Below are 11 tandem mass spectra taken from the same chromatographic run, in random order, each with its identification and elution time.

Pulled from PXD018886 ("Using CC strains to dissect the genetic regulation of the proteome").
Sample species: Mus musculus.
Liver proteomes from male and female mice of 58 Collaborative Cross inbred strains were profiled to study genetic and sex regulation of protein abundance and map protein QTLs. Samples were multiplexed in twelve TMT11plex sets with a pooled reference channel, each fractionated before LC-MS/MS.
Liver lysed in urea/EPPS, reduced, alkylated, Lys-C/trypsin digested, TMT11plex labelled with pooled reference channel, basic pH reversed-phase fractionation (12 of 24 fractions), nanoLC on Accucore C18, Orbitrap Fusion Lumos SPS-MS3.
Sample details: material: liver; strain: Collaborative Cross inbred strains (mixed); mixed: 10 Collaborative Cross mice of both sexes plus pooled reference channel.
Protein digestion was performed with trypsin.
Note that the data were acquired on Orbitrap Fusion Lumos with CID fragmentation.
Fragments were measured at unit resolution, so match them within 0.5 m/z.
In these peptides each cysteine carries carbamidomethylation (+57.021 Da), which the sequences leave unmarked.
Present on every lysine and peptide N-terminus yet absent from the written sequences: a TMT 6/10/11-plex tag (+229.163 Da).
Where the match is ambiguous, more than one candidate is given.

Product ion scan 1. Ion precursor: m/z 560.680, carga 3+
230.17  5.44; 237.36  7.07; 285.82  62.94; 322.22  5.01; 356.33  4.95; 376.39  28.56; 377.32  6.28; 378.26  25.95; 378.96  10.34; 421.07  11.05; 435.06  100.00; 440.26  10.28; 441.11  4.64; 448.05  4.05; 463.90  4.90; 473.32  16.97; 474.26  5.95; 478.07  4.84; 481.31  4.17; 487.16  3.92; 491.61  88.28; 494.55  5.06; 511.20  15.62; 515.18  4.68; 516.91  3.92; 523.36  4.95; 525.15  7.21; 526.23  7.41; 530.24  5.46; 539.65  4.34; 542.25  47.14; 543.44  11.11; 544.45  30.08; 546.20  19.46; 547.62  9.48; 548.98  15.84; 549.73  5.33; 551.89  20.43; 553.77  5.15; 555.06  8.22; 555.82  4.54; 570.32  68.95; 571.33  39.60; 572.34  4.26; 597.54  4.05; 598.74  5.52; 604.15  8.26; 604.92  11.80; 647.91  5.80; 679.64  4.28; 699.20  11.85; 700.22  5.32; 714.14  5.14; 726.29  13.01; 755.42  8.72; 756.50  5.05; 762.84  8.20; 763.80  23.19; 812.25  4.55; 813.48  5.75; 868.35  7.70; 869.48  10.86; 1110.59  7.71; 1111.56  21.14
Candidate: FHQLLLEPPK
Assignment confidence: 99%
Next best: nothing close
Assignments: 376.39 [y1+] | 473.32 [y2+] | 570.32 [y3+] | 285.82 [y3++] | 699.20 [y4+] | 755.42 [b4+] | 378.26 [b4++] | 868.35 [b5+] | 435.06 [b5++] | 491.61 [b6++] | 1110.59 [b7+] | 604.15 [b8++] | 474.26 [y2+ isotope] | 700.22 [y4+ isotope] | 756.50 [b4+ isotope]
Eluted at 43.8 min

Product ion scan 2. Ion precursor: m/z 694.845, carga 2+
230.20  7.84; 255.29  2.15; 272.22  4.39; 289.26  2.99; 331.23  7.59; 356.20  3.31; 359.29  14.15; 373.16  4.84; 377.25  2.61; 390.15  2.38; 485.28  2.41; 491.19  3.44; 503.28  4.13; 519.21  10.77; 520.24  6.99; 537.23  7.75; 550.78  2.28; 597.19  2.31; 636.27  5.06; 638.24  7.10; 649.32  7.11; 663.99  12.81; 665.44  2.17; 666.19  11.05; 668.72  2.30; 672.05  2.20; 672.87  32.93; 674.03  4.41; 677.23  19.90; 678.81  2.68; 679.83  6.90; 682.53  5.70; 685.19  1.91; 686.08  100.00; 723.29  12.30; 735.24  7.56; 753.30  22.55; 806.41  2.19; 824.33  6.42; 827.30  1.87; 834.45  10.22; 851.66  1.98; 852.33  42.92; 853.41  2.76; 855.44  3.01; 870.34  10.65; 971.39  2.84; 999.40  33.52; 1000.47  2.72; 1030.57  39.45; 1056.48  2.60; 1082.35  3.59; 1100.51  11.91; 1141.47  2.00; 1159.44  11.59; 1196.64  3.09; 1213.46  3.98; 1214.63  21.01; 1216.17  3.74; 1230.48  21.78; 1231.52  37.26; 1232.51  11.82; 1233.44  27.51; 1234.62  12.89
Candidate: ECFSVFTNR
Assignment confidence: 99%
Next best: nothing close
Assignments: 289.26 [y2+] | 390.15 [y3+] | 537.23 [y4+] | 636.27 [y5+] | 723.29 [y6+] | 870.34 [y7+] | 1030.57 [y8+] | 359.29 [b1+] | 519.21 [b2+] | 666.19 [b3+] | 753.30 [b4+] | 852.33 [b5+] | 999.40 [b6+] | 1100.51 [b7+] | 1214.63 [b8+] | 373.16 [y3-NH3+] | 735.24 [b4-H2O+] | 834.45 [b5-H2O+] | 1196.64 [b8-H2O+] | 331.23 [a1+] | 491.19 [a2+] | 638.24 [a3+] | 824.33 [a5+] | 686.08 [parent-H2O++] | 1000.47 [b6+ isotope]
Eluted at 17.4 min

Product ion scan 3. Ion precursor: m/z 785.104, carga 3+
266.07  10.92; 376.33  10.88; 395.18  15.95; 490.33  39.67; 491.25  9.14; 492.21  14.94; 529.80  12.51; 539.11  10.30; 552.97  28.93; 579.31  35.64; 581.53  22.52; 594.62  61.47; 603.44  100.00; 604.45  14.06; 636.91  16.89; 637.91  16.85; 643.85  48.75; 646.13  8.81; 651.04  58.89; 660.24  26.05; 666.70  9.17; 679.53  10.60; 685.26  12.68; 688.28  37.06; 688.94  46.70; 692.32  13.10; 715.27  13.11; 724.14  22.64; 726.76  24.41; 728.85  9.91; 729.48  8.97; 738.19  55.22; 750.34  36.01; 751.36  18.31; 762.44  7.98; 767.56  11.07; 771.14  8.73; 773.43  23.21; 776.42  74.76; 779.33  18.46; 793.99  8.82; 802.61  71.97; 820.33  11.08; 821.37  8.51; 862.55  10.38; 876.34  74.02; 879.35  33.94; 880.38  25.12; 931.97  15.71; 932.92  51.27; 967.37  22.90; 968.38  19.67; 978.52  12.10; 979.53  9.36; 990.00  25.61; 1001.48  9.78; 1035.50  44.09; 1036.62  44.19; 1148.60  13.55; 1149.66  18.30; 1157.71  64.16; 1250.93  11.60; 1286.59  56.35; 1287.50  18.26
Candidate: FDSQLFHTIGVEFLNK
Assignment confidence: 99%
Next best: nothing close
Assignments: 376.33 [y1+] | 490.33 [y2+] | 750.34 [y4+] | 879.35 [y5+] | 978.52 [y6+] | 1035.50 [y7+] | 1148.60 [y8+] | 767.56 [y11++] | 492.21 [b2+] | 579.31 [b3+] | 820.33 [b5+] | 967.37 [b6+] | 552.97 [b7++] | 688.28 [b10++] | 738.19 [b11++] | 802.61 [b12++] | 876.34 [b13++] | 932.92 [b14++] | 990.00 [b15++] | 651.04 [b9-H2O++] | 728.85 [b11-H2O++] | 603.44 [y3+ or b8++] | 779.33 [parent-H2O+++] | 491.25 [y2+ isotope] | 751.36 [y4+ isotope] | 979.53 [y6+ isotope]
Eluted at 121.7 min

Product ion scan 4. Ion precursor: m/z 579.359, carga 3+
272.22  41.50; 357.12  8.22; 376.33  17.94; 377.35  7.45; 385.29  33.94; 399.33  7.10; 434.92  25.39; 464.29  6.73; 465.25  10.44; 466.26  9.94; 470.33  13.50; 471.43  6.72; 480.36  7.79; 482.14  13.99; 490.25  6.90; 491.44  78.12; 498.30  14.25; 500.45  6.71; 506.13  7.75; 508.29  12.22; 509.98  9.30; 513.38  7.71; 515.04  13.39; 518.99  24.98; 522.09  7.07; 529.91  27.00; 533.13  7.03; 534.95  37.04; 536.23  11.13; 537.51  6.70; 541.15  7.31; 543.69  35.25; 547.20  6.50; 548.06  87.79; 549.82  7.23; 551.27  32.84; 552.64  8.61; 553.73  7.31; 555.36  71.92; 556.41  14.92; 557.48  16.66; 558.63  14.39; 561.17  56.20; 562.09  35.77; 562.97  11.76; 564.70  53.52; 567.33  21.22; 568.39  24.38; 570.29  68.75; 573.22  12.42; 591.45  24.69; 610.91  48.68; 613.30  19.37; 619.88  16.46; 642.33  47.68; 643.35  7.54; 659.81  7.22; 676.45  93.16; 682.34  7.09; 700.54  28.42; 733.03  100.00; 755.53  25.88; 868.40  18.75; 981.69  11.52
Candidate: QAALSPALLSGLLPR
Assignment confidence: 99%
Next best: nothing close
Assignments: 272.22 [y2+] | 385.29 [y3+] | 498.30 [y4+] | 555.36 [y5+] | 642.33 [y6+] | 755.53 [y7+] | 470.33 [y9++] | 518.99 [y10++] | 500.45 [b3+] | 613.30 [b4+] | 700.54 [b5+] | 981.69 [b8+] | 491.44 [b8++] | 548.06 [b9++] | 591.45 [b10++] | 619.88 [b11++] | 676.45 [b12++] | 733.03 [b13++] | 480.36 [y4-H2O+] | 509.98 [y10-H2O++] | 682.34 [b5-H2O+] | 610.91 [b11-H2O++] | 434.92 [y8++ or b7++] | 868.40 [b7+ or y8+] | 556.41 [y5+ isotope] | 643.35 [y6+ isotope]
Eluted at 112.8 min

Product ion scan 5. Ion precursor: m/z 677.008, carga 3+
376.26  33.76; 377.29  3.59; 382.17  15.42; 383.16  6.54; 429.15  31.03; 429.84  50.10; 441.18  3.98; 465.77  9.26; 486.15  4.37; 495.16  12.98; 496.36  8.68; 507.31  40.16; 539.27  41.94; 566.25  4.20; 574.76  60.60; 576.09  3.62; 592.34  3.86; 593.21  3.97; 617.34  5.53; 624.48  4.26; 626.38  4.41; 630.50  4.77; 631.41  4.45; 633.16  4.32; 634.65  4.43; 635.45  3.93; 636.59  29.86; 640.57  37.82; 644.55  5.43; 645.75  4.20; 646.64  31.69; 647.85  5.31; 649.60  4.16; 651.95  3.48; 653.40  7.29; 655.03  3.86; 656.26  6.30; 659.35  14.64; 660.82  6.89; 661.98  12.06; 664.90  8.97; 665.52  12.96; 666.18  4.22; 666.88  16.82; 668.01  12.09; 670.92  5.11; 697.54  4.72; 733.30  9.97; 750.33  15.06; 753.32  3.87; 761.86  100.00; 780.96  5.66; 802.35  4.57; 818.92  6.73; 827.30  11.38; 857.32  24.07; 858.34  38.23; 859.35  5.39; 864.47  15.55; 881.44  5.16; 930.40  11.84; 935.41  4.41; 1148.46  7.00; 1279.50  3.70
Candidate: NCIGQQFAMNEMK
Assignment confidence: 99%
Next best: nothing close
Assignments: 376.26 [y1+] | 507.31 [y2+] | 636.59 [y3+] | 750.33 [y4+] | 881.44 [y5+] | 617.34 [b3+] | 802.35 [b5+] | 930.40 [b6+] | 465.77 [b6++] | 539.27 [b7++] | 1148.46 [b8+] | 574.76 [b8++] | 1279.50 [b9+] | 640.57 [b9++] | 761.86 [b11++] | 827.30 [b12++] | 733.30 [y4-NH3+] | 864.47 [y5-NH3+] | 486.15 [b2-H2O+] | 656.26 [b4-H2O+] | 377.29 [y1+ isotope]
Eluted at 31.1 min

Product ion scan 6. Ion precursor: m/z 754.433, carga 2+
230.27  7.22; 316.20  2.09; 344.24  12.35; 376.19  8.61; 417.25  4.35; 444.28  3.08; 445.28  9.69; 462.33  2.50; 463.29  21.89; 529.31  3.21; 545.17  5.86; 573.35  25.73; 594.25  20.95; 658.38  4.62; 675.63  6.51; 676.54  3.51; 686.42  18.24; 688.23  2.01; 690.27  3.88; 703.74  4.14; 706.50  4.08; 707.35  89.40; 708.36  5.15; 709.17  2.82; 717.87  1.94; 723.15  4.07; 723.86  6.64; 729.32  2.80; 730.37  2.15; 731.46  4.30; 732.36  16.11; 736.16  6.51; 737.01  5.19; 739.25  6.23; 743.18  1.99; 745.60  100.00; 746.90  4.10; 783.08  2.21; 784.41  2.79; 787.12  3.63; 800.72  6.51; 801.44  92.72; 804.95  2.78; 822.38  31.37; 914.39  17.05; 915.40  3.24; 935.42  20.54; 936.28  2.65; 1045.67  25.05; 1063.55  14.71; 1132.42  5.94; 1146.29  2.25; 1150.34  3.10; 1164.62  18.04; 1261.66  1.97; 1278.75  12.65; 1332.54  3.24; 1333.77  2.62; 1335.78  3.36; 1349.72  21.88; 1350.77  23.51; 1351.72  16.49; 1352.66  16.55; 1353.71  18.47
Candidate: NTQLDLMSK
Assignment confidence: 99%
Next best: nothing close
Assignments: 376.19 [y1+] | 463.29 [y2+] | 594.25 [y3+] | 707.35 [y4+] | 822.38 [y5+] | 935.42 [y6+] | 1063.55 [y7+] | 1164.62 [y8+] | 344.24 [b1+] | 445.28 [b2+] | 573.35 [b3+] | 686.42 [b4+] | 801.44 [b5+] | 914.39 [b6+] | 1045.67 [b7+] | 1132.42 [b8+] | 784.41 [b5-NH3+] | 316.20 [a1+] | 417.25 [a2+] | 545.17 [a3+] | 658.38 [a4+] | 745.60 [parent-H2O++] | 708.36 [y4+ isotope] | 915.40 [b6+ isotope] | 936.28 [y6+ isotope]
Eluted at 20.5 min

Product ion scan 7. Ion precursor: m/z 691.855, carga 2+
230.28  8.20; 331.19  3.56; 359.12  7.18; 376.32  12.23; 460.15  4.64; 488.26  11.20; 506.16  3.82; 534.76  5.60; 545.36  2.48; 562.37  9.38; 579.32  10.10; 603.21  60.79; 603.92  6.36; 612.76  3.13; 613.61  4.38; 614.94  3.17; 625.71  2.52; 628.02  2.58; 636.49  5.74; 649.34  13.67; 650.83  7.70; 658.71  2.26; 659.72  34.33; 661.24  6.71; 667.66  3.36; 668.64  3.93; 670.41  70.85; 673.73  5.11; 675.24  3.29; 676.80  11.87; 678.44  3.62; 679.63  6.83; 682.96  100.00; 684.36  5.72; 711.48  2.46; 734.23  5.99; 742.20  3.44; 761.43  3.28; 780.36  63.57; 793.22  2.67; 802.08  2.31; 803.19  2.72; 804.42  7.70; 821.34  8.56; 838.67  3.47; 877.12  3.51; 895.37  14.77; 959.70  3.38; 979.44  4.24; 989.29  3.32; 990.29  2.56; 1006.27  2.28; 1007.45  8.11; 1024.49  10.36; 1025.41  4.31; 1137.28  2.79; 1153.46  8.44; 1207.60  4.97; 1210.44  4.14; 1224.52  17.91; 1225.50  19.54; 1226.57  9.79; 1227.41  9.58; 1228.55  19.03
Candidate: EEDMSWK
Assignment confidence: 99%
Next best: nothing close
Assignments: 376.32 [y1+] | 562.37 [y2+] | 649.34 [y3+] | 780.36 [y4+] | 895.37 [y5+] | 1024.49 [y6+] | 359.12 [b1+] | 488.26 [b2+] | 603.21 [b3+] | 734.23 [b4+] | 821.34 [b5+] | 1007.45 [b6+] | 545.36 [y2-NH3+] | 331.19 [a1+] | 979.44 [a6+] | 682.96 [parent-H2O++] | 1025.41 [y6+ isotope]
Eluted at 7.4 min

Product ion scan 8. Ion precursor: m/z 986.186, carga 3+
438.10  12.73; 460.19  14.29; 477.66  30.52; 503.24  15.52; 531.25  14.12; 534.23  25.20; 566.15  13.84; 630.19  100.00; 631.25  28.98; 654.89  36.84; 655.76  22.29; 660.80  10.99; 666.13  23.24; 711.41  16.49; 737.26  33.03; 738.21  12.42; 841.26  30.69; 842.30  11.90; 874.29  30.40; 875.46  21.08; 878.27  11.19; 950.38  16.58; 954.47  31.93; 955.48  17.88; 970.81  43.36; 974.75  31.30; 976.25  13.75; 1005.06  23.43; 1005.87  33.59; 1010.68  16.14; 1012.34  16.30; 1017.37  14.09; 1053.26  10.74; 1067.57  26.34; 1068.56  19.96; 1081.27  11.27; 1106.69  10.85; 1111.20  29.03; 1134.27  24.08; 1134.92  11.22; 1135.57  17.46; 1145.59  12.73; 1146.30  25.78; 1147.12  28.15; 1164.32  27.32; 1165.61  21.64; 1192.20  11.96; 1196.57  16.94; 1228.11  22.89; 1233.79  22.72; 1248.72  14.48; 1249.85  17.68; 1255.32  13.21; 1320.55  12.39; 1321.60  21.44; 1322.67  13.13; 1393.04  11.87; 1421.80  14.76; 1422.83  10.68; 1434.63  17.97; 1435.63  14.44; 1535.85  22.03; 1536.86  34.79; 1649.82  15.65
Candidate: DDAVPNLIQLITNSVEMHAYTVQR
Assignment confidence: 99%
Next best: nothing close
Assignments: 666.13 [y5+] | 737.26 [y6+] | 874.29 [y7+] | 1134.27 [y9+] | 1320.55 [y11+] | 660.80 [y11++] | 1434.63 [y12+] | 1164.32 [y20++] | 460.19 [b2+] | 531.25 [b3+] | 630.19 [b4+] | 841.26 [b6+] | 954.47 [b7+] | 477.66 [b7++] | 1067.57 [b8+] | 654.89 [b10++] | 1421.80 [b11+] | 1146.30 [b19++] | 503.24 [y4+ or a3+] | 631.25 [b4+ isotope] | 738.21 [y6+ isotope] | 842.30 [b6+ isotope] | 875.46 [y7+ isotope] | 955.48 [b7+ isotope] | 1068.56 [b8+ isotope] | 1422.83 [b11+ isotope] | 1435.63 [y12+ isotope]
Eluted at 140.0 min

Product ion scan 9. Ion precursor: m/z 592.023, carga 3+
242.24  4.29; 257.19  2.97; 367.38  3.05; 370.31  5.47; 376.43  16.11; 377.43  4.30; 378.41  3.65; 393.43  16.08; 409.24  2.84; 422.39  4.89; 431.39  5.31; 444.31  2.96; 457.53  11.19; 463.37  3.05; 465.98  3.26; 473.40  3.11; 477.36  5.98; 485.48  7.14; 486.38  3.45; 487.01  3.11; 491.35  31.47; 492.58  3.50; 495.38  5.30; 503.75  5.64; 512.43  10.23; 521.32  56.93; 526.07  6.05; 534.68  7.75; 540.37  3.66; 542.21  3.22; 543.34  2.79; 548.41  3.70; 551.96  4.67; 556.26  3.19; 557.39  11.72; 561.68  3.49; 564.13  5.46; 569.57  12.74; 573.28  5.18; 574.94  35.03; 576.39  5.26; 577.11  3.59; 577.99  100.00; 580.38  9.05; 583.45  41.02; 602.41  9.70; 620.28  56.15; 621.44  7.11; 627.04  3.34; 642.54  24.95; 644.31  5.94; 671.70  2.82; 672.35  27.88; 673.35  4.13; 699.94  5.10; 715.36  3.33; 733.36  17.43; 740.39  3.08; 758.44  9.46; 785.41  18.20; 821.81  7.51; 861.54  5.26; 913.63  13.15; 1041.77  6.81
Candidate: MVLVLQQLEDK
Assignment confidence: 99%
Next best: nothing close
Assignments: 376.43 [y1+] | 491.35 [y2+] | 620.28 [y3+] | 733.36 [y4+] | 861.54 [y5+] | 431.39 [y5++] | 495.38 [y6++] | 551.96 [y7++] | 573.28 [b3+] | 672.35 [b4+] | 785.41 [b5+] | 393.43 [b5++] | 913.63 [b6+] | 457.53 [b6++] | 1041.77 [b7+] | 521.32 [b7++] | 577.99 [b8++] | 642.54 [b9++] | 602.41 [y3-H2O+] | 512.43 [b7-H2O++] | 377.43 [y1+ isotope] | 621.44 [y3+ isotope] | 673.35 [b4+ isotope]
Eluted at 100.0 min

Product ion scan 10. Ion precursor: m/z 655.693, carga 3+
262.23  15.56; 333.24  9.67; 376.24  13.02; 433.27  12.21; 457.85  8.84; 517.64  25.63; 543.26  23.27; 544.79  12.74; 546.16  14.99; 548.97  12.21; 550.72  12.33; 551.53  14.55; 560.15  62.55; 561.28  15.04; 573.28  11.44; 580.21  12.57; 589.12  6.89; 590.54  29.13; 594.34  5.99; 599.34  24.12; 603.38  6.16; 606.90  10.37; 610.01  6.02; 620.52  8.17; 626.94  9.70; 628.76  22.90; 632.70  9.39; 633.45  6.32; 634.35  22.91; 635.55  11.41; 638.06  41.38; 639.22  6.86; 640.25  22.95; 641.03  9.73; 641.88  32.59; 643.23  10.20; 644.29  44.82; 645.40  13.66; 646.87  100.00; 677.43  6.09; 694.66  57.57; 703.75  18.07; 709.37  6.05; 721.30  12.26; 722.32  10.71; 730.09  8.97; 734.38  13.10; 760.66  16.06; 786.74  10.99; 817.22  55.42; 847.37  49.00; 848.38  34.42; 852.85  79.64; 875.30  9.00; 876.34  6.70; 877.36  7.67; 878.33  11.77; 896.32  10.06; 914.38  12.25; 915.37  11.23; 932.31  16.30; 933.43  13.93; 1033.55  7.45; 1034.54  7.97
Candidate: LLYDIWGDTVNIASR
Assignment confidence: 99%
Next best: nothing close
Assignments: 333.24 [y3+] | 560.15 [y5+] | 875.30 [y8+] | 932.31 [y9+] | 734.38 [b4+] | 847.37 [b5+] | 1033.55 [b6+] | 603.38 [b8++] | 817.22 [b12++] | 852.85 [b13++] | 543.26 [y5-NH3+] | 594.34 [b8-H2O++] | 561.28 [y5+ isotope] | 848.38 [b5+ isotope]
Eluted at 128.7 min

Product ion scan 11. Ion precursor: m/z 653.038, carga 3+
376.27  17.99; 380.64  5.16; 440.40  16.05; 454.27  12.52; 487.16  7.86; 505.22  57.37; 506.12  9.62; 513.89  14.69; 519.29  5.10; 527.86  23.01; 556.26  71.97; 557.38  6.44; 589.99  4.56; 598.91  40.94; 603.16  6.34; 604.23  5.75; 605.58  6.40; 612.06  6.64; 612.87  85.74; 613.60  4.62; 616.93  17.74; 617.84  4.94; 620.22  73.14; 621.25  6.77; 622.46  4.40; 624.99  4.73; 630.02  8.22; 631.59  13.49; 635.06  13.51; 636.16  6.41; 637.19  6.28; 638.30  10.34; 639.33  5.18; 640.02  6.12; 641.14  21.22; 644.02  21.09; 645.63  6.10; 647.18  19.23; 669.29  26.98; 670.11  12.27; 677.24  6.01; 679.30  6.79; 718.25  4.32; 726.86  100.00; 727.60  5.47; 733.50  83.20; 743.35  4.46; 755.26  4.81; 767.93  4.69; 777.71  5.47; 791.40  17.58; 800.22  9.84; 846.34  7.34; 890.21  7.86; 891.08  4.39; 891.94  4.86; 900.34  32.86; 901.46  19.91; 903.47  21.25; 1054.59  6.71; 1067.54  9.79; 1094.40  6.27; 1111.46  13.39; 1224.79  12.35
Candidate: RPYNFFGILDEK
Assignment confidence: 99%
Next best: nothing close
Assignments: 376.27 [y1+] | 505.22 [y2+] | 620.22 [y3+] | 733.50 [y4+] | 846.34 [y5+] | 903.47 [y6+] | 380.64 [b4++] | 454.27 [b5++] | 1054.59 [b6+] | 527.86 [b6++] | 1111.46 [b7+] | 556.26 [b7++] | 1224.79 [b8+] | 612.87 [b8++] | 669.29 [b9++] | 726.86 [b10++] | 791.40 [b11++] | 487.16 [y2-H2O+] | 743.35 [b4-NH3+] | 647.18 [parent-H2O+++] | 506.12 [y2+ isotope] | 621.25 [y3+ isotope]
Eluted at 80.3 min